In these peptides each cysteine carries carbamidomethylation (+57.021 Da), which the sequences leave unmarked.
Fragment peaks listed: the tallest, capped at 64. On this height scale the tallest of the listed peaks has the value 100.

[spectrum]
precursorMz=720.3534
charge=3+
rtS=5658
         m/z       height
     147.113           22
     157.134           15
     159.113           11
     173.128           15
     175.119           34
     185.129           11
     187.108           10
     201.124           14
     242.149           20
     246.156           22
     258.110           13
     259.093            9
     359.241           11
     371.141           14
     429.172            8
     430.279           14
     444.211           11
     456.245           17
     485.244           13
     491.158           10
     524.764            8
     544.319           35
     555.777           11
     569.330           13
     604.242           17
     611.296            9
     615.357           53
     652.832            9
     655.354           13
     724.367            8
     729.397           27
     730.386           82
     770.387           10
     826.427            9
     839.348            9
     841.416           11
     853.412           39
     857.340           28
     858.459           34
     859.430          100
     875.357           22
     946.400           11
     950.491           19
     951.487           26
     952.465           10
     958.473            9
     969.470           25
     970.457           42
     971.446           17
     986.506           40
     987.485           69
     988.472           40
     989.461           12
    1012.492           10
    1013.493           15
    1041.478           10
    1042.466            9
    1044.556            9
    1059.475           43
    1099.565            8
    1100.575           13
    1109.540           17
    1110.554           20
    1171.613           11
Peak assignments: 175.119 = y1 +R | 246.156 = y2 +A | 359.241 = y3 +L | 430.279 = y4 +A | 544.319 = y5 +N | 615.357 = y6 +A | 730.386 = y7 +N[Deamidated] | 859.430 = y8 +E | 987.485 = y9 +Q | 1100.575 = y10 +I | 1171.613 = y11 +A | 201.124 = b2 +IS | 444.211 = b4 +DQ | 604.242 = b5 +C | 875.357 = b8 +PSS | 1059.475 = b10 +LA | 841.416 = y8-H2O | 969.470 = y9-H2O | 970.457 = y9-NH3 | 485.244 = y9-H2O^2 | 971.446 = y18-NH3^2 | 857.340 = b8-H2O | 1041.478 = b10-H2O | 1042.466 = b10-NH3 | 173.128 = a2 | 157.134 = LA-CO internal | 185.129 = LA internal | 242.149 = IQ internal | 258.110 = QE internal | 456.245 = PSSLA internal | 491.158 = SDQC internal | 569.330 = PSSLAI internal
Suggested sequence: ISDQCPSSLAIQEN[Deamidated]ANALAR (confidence 0.99)
Calculated mass: 2158.0324 Da | Mass error: +2.7 ppm | Matched intensity: 62% | Cleavages seen: 15 of 19 | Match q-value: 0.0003 | Source protein: Fructose-bisphosphate aldolase B (Aldob, P00884) | Position in protein: 154-173 | Protein's organism: Rattus norvegicus | Order not shown by the fragments: I1-S2, D3-Q4, P6-S8

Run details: The sample was prepared from Rattus norvegicus. Proteolysis: trypsin. The instrument in this experiment was Q Exactive; ions were fragmented by HCD.